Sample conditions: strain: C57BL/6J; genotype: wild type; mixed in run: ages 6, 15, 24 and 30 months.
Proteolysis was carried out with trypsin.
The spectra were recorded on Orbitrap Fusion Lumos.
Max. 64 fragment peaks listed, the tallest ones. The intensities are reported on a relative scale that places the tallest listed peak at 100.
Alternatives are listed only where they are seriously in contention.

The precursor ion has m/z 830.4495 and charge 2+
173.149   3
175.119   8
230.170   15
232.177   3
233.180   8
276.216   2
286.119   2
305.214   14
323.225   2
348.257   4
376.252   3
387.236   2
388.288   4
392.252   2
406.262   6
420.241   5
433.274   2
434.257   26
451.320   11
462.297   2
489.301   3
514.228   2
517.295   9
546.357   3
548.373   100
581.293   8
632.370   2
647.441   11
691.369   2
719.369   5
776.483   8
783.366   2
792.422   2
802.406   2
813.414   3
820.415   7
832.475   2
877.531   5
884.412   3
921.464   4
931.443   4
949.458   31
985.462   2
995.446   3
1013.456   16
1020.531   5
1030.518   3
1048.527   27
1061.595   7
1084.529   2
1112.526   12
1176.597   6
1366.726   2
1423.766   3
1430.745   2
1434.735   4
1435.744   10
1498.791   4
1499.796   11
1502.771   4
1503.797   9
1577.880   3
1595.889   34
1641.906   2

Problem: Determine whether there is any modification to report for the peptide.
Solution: Yes, namely a TMTpro tag on the N-terminus, oxidation on M2, oxidation on W3 and a TMTpro tag on K8.

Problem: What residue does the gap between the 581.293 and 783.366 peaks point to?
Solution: A residue mass of 202.074, that of tryptophan (W) with oxidation, matches the observed gap of 202.073.

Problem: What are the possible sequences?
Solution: [+304.2071]-EM[+15.9949]W[+15.9949]TEVPK[+304.2071] [fairly confident]

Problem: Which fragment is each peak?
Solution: 305.214: cleaved tag; 406.262: a1; 434.257: b1; 451.320: y1; 517.295: b2-64; 548.373: y2; 581.293: b2; 647.441: y3; 719.369: b3-64; 776.483: y4; 783.366: b3; 820.415: b4-64; 877.531: y5; 884.412: b4; 949.458: b5-64; 985.462: a5; 995.446: b5-18; 1013.456: b5; 1048.527: b6-64; 1061.595: y6-18; 1084.529: a6; 1112.526: b6

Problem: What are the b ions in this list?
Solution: b1, b2, b3, b4, b5 and b6.

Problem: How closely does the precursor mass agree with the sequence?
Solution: Referenced to the computed m/z of 830.4490, the error is +0.6 ppm.

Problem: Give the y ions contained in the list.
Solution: y1, y2, y3, y4 and y5.

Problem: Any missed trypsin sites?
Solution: No, none.